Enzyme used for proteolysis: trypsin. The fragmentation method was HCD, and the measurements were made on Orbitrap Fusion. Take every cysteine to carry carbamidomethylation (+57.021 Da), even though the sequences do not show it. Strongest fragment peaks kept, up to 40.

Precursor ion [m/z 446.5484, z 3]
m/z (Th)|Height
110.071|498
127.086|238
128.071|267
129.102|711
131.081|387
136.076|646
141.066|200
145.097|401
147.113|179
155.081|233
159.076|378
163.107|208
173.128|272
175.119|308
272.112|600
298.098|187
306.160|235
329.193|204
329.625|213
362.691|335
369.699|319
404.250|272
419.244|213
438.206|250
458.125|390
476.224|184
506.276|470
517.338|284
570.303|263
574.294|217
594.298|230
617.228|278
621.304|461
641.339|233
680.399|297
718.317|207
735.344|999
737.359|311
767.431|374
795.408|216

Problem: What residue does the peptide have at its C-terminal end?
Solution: Lysine, written K.

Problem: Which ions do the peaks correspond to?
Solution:
- 110.071: imm(H)
- 129.102: y(1)-18
- 136.076: imm(Y)
- 147.113: y(1)
- 298.098: b(2)
- 329.625: b(5)(2+)
- 404.250: y(3)
- 458.125: b(3)
- 517.338: y(4)
- 680.399: y(5)
- 767.431: y(6)

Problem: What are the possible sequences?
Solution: HCCISYLKEK (very strong, 99%)

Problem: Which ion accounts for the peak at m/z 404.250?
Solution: m/z 404.250 corresponds to y(3), i.e. the last 3 residues (KEK), charge 1+.

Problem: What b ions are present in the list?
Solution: b2, b3 and b5.

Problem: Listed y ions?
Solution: y1, y3, y4, y5 and y6.

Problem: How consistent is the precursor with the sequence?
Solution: Calculated m/z: 446.5495; error: -2.5 ppm.